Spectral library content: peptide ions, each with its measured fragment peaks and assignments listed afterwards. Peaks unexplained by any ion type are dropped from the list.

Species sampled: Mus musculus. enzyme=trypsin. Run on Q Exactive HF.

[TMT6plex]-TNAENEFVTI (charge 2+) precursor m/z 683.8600
102.056 21 imm E
120.081 100 imm F
132.102 13 y1
173.129 4 internal VT-CO
183.114 2 internal VT-H2O
201.124 10 internal VT
215.140 9 y2-H2O
216.099 3 internal EN-CO
226.083 5 internal EN-H2O
230.171 17 intact tag
233.150 37 y2
244.093 13 internal EN
331.219 4 b1
445.261 5 b2
488.305 4 a3
516.300 15 b3
617.344 4 a4
645.342 35 b4
759.387 33 b5
860.432 15 a6
888.428 92 b6
1007.502 15 a7
1035.495 26 b7
Assignment confidence: firm, 99%